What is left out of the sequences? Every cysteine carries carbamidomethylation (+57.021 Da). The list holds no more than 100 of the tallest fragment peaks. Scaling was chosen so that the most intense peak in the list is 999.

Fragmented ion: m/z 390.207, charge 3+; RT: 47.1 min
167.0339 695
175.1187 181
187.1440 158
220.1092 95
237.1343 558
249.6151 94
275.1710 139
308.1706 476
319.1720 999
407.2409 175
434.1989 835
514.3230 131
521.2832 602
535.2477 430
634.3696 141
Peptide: VHAVNITDGSR (99%)
Formula: C48H81N17O17
Calculated mass: 1167.5996 Da
Backbone bonds with an ion: 8 of 10
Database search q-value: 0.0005
Annotated peaks:
- y3, 319.1720
- y4, 434.1989
- b5, 521.2832
- b2, 237.1343
- b3, 308.1706
- y5, 535.2477
- y1, 175.1187
- b4, 407.2409
- b6, 634.3696

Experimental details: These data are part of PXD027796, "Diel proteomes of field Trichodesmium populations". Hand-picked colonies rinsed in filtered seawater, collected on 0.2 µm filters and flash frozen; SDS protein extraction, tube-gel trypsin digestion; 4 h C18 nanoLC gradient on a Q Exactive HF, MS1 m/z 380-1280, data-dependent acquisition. Conditions of this sample: organism: Trichodesmium; material: colonies of mixed morphology; setting: open ocean surface, subtropical Atlantic; extract: SDS protein extract, tryptic digest. Proteolysis: trypsin. Instrument used: Q Exactive HF.